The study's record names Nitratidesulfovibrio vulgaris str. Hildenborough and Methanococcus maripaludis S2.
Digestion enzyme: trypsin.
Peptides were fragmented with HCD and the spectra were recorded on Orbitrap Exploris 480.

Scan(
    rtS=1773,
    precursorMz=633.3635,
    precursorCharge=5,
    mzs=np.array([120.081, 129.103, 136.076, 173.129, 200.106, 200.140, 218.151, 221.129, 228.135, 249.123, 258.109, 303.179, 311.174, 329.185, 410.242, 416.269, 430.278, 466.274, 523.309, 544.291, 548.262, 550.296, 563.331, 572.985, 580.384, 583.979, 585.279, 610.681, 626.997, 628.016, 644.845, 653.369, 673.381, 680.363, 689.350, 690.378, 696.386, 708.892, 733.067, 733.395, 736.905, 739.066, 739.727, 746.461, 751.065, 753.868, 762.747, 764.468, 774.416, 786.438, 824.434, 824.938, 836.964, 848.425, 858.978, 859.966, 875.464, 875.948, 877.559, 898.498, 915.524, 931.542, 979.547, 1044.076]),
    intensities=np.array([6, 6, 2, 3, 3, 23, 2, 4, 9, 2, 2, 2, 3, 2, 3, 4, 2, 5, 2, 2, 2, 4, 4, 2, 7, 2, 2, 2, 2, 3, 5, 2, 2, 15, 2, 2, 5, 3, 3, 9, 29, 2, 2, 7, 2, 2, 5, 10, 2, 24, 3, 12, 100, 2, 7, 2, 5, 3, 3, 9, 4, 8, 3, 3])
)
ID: AAVKPIPSIAQEQITIDRDGKPSALFIAGR, probability 0.90
Modified residues: none | Error: +7.9 ppm | Intensity explained: 22% | Precursor neutral mass: 3161.781 Da
Ions assigned:
mz,ion
120.081,imm F
303.179,y3
416.269,y4
430.278,b9-H2O(2+)
466.274,y9(2+)
563.331,y5
572.985,y16(3+)
580.384,b6
610.681,y17(3+)
653.369,y18(3+)
696.386,y19(3+)
739.066,y20(3+)
746.461,b8-H2O
762.747,y21(3+)
764.468,b8
858.978,y16(2+)
877.559,b9
915.524,y17(2+)
931.542,y9
979.547,y18(2+)
1044.076,y19(2+)